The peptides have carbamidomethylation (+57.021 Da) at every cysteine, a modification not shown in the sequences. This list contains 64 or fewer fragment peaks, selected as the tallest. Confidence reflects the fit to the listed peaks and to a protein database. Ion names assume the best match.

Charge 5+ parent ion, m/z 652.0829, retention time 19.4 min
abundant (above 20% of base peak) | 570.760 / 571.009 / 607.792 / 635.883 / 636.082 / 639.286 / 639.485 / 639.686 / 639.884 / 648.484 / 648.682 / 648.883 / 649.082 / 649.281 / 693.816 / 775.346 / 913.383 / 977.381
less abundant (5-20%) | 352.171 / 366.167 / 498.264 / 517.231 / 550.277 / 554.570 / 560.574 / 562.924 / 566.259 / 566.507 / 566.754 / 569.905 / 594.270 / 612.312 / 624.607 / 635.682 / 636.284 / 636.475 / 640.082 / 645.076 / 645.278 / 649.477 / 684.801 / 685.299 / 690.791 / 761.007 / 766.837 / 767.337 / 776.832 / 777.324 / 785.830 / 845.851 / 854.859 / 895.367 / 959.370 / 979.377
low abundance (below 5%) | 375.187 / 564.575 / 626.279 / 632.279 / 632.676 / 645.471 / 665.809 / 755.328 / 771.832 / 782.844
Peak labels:
ion	m/z
y4+	498.26
y6+ +GG	612.31
y7++ +H	375.19
y10++ +RHG	550.28
y11++ +D	607.79
y13++ +GD	693.82
y14++ +Y	775.35
y14+++	517.23
y15+++ +H	562.92
y17+++ +GQ	624.61
b9+	977.38
b14++	785.83
b15+++ +H	569.91
y13-H2O++	684.80
y13-NH3++	685.30
y14-NH3++	766.84
b9-CH4SO+	913.38
b9-H2O+	959.37
b14-NH3++	777.32
b15-NH3++	845.85
p-CH4SO^5	639.29
p-H2O^5	648.48
p-NH3^5	648.68
p-CH4SO^5 M+1	639.49
p-CH4SO^5 M+2	639.69
p-CH4SO^5 M+3	639.88
p-NH3^5 M+1	648.88
p-NH3^5 M+2	649.08
p-NH3^5 M+3	649.28
y14-NH3++ M+1	767.34
Interpretation: EGSRPMM[Oxidation]GDHRDGQHYGDDRHGHGGPPER
Confidence in the match: 50%
Competing matches: EGSRPM[Oxidation]MGDHRDGQHYGDDRHGHGGPPER (confidence 40%)
Too few site-determining ions to place the modification firmly.
Organism: Homo sapiens
Observed mass: 3255.378 Da

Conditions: Species of origin: Homo sapiens. Sample details: strain: U2OS; treatment: hydroxyurea; time: 2 h; extract: His10-SUMO-2 conjugate purification (denaturing). Protease: trypsin. Fragmentation technique: HCD.